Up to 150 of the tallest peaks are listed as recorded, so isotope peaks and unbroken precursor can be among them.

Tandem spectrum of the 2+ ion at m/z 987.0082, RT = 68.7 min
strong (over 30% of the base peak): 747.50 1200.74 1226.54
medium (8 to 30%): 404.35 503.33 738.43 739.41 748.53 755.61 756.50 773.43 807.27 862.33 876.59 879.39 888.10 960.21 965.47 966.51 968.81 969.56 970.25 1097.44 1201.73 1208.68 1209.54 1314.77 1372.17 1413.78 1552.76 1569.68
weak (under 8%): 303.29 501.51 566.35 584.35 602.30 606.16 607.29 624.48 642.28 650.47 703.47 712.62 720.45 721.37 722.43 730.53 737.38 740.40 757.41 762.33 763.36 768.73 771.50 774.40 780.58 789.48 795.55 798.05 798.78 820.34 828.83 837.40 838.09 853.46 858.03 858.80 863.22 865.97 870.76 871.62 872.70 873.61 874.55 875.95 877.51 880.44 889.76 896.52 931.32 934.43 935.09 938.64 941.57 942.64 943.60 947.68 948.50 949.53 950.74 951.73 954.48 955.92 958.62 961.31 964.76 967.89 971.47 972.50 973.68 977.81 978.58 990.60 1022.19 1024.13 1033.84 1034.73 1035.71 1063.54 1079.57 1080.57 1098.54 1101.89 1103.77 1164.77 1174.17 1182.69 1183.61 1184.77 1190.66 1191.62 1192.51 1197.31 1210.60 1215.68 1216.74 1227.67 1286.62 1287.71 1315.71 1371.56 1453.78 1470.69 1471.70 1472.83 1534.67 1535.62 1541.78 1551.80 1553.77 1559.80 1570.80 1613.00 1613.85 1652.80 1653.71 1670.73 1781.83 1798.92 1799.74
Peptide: VVTNSTGNPINEPFVTQR
Match confidence: 99%
Formula: C85H137N25O29
Theoretical neutral mass: 1972.0014 Da
Mass error: +0.2 ppm
Cleavages seen: 15 of 17
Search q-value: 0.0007
Taxon: Saccharomyces cerevisiae
Precursor neutral mass: 1972.002 Da
Explained peaks: 303.29 is y_2, 404.35 is y_3, 503.33 is y_4, 584.35 is b_6-H2O, 602.30 is b_6, 650.47 is y_5, 747.50 is y_6, 748.53 is y_6 isotope, 756.50 is b_8-NH3, 757.41 is b_8-NH3 isotope, 773.43 is b_8, 774.40 is b_8 isotope, 780.58 is y_14^2, 876.59 is y_7, 877.51 is y_7 isotope, 888.10 is y_16^2, 966.51 is b_10-NH3, 972.50 is y_8-H2O, 990.60 is y_8, 1079.57 is b_11-H2O, 1080.57 is b_11-NH3, 1103.77 is y_9, 1182.69 is y_10-H2O, 1200.74 is y_10, 1201.73 is y_10 isotope, 1208.68 is b_12-H2O, 1226.54 is b_12, 1227.67 is b_12 isotope, 1314.77 is y_11, 1315.71 is y_11 isotope, 1453.78 is b_14-NH3, 1472.83 is y_13, 1551.80 is b_15-H2O, 1552.76 is b_15-NH3, 1553.77 is b_15-NH3 isotope, 1559.80 is y_14, 1798.92 is b_17, 1799.74 is b_17 isotope

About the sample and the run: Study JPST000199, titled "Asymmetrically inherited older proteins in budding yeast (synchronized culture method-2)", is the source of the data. This one is from Saccharomyces cerevisiae. Sample conditions: run type: fraction series; material: mother cells; time: one synchronized cell cycle from virgin G1 cells; fraction: 11. Enzyme used for proteolysis: trypsin. Instrument used: LTQ Orbitrap. Fragment m/z values are accurate only to about 0.5.